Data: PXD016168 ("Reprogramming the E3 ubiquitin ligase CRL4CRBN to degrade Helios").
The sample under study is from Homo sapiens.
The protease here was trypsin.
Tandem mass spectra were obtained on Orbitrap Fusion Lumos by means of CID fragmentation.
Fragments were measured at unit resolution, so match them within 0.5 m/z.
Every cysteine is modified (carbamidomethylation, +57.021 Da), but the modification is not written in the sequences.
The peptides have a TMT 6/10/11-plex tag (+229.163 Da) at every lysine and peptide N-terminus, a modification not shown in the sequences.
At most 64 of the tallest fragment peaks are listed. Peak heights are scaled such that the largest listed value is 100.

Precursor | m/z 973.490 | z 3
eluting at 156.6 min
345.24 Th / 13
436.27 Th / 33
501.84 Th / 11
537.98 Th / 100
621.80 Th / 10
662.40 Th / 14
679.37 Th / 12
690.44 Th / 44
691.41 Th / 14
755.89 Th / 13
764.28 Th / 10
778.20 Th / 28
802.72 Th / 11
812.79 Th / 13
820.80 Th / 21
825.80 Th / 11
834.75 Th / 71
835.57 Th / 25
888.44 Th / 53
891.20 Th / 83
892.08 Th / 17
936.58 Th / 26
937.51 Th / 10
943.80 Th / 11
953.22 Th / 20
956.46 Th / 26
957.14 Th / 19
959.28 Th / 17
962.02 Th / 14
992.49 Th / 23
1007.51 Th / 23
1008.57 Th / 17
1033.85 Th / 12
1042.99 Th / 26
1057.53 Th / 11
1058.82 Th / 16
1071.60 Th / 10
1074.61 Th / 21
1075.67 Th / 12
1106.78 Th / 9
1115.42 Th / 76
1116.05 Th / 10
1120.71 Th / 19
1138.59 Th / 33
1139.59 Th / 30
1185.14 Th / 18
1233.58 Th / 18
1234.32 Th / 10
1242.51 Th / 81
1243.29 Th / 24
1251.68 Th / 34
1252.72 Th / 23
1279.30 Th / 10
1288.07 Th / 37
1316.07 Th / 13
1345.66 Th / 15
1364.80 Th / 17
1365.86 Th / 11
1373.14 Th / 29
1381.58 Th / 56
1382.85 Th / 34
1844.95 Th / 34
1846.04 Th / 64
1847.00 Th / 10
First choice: DSEELRDPAGPGTLIMATGVQDFNR (firm, 99%)
Chemical formula: C121[13C]4H201N34[15N]O43S; Intensity explained: 66%; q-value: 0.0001; Protein match: GRAM domain-containing protein 4 (GRAMD4, Q6IC98); Position in protein: 47-71; Organism: Homo sapiens; Neutral mass: 2917.448 Da
Assigned peaks: 345.24: b1+ | 436.27: y3+ | 537.98: b7++ | 621.80: b9++ | 662.40: y5-NH3+ or a4+ | 679.37: y5+ | 690.44: b4+ | 691.41: b4+ 13C | 778.20: b13++ or y6+ | 834.75: b14++ | 891.20: b15++ | 936.58: y8+ | 937.51: y8+ 13C | 956.46: b16++ | 992.49: b17++ | 1007.51: y9+ | 1008.57: y9+ 13C | 1033.85: b18-H2O++ | 1042.99: b18++ | 1057.53: b7-NH3+ | 1058.82: y20++ | 1074.61: b7+ | 1075.67: b7+ 13C | 1115.42: y21++ | 1120.71: b20++ | 1138.59: y10+ | 1139.59: y10+ 13C | 1242.51: b22++ or b9+ | 1251.68: y11+ | 1252.72: y11+ 13C | 1288.07: y24++ | 1316.07: b23++ | 1364.80: y12+ | 1365.86: y12+ 13C | 1373.14: b24++ | 1844.95: y18+